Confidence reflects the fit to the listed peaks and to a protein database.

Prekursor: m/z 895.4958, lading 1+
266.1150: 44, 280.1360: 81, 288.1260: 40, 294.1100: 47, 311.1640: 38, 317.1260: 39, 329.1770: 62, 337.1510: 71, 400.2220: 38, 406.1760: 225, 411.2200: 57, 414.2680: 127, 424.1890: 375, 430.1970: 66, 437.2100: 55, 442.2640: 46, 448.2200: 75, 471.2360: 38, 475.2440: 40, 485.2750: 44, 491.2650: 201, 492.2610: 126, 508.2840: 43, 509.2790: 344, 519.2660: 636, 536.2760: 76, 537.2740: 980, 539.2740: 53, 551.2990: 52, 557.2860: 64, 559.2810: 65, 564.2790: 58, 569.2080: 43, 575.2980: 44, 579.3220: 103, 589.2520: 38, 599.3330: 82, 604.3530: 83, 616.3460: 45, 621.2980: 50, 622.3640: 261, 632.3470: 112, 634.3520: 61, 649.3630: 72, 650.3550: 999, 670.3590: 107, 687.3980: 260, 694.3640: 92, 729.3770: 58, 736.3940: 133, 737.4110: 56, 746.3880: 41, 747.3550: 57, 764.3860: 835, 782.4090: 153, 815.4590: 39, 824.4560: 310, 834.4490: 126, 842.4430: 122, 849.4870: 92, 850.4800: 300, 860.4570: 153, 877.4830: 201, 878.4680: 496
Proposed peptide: AHAGSLLNL, confident
Modified residues: none
Elemental formula: C39H66N12O12
Calculated monoisotopic mass: 894.4923 Da
Share of listed intensity explained: 68%
Source protein: Nucleolar protein 58 (NOP58, Q9Y2X3)
Taxon: Homo sapiens
Annotation: b(3) = 280.1360 | internal-AGSL = 329.1770 | b(4) = 337.1510 | b(5)-H2O = 406.1760 | b(5) = 424.1890 | a(6) = 509.2790 | b(6)-H2O = 519.2660 | b(6) = 537.2740 | y(6)-NH3 = 599.3330 | y(6) = 616.3460 | a(7) = 622.3640 | b(7)-H2O = 632.3470 | b(7) = 650.3550 | y(7)-NH3 = 670.3590 | y(7) = 687.3980 | a(8) = 736.3940 | b(8)-H2O = 746.3880 | b(8)-NH3 = 747.3550 | b(8) = 764.3860 | y(8) = 824.4560 | prec-H2O = 877.4830 | prec-NH3 = 878.4680

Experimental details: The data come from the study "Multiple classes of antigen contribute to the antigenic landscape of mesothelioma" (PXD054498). Organism(s): Homo sapiens. Sample conditions: material: pleural effusion cells; clinical group: epithelioid malignant pleural mesothelioma; extract: HLA class I peptides (W6/32 immunoprecipitation). There was no protease digestion in this experiment. Measured on Bruker Daltonics timsTOF series.